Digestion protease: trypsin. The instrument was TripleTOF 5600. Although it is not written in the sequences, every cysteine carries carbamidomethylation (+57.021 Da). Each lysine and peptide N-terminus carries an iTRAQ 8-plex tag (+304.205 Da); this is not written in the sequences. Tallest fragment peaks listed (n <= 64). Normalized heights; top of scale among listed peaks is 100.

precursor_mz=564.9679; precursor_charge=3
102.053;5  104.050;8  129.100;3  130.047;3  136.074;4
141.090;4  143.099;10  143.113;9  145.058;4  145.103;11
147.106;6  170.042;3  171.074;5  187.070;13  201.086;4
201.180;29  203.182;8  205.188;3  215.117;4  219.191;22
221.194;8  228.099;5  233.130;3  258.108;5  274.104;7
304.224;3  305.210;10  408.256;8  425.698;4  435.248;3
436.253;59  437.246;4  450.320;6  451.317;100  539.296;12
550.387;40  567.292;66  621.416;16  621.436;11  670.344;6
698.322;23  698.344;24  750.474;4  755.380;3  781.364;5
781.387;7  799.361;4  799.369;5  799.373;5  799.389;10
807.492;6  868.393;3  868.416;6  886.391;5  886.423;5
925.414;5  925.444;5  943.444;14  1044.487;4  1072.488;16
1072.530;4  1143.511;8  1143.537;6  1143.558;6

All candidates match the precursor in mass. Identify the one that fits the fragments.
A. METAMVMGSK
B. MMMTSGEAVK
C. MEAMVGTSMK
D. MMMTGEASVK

(B)

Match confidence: confident
Peak identities: 451.32 = y1, 550.39 = y2, 621.42 = y3, 750.47 = y4, 807.49 = y5, 436.25 = b1, 567.29 = b2, 698.34 = b3, 799.39 = b4, 886.42 = b5, 943.44 = b6, 1072.49 = b7, 1143.51 = b8, 781.36 = b4-H2O, 868.39 = b5-H2O, 925.41 = b6-H2O, 408.26 = a1, 539.30 = a2, 670.34 = a3, 1044.49 = a7, 258.11 = int GEA, 274.10 = int SGE, 104.05 = imm M